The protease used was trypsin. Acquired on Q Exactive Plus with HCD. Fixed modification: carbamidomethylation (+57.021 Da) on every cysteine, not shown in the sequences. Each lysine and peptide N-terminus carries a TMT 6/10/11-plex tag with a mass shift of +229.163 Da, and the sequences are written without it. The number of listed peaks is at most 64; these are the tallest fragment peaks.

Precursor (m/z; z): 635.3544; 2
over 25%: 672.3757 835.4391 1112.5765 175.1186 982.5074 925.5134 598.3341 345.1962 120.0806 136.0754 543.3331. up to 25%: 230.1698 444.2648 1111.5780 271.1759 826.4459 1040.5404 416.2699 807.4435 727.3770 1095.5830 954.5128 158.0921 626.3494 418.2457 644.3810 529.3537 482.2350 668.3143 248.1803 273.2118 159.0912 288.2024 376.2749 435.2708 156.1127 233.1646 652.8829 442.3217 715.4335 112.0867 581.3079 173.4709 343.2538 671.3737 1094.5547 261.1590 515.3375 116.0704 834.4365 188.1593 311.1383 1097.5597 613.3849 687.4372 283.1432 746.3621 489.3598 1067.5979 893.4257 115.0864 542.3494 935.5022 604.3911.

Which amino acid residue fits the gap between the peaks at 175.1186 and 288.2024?
Between the peaks lies a gap of 113.0838, matching leucine or isoleucine (L/I), for which the residue mass is 113.0841.

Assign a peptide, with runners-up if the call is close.
DVVEYFLR
Conf.: secure

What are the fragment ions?
immonium R-NH3 112.0867; immonium F 120.0806; immonium Y 136.0754; y(1)-NH3 158.0921; y(1) 175.1186; tag ion 230.1698; int(FL-CO) 233.1646; int(FL) 261.1590; y(2)-NH3 271.1759; int(YF-CO) 283.1432; y(2) 288.2024; int(YF) 311.1383; b(1) 345.1962; a(2) 416.2699; y(3)-NH3 418.2457; y(3) 435.2708; b(2) 444.2648; a(3) 515.3375; b(3) 543.3331; y(4)-NH3 581.3079; y(4) 598.3341; precursor-H2O++ 626.3494; a(4) 644.3810; b(4) 672.3757; y(5) 727.3770; a(5) 807.4435; y(6) 826.4459; b(5) 835.4391; y(7) 925.5134; a(6) 954.5128; b(6) 982.5074; a(7) 1067.5979; b(7) 1095.5830
Probable co-eluting peptide: LVSWYDNEWGYSR (3+), giving b(2) 442.3217; y(4) 482.2350; b(3) 529.3537; y(5) 668.3143; b(4) 715.4335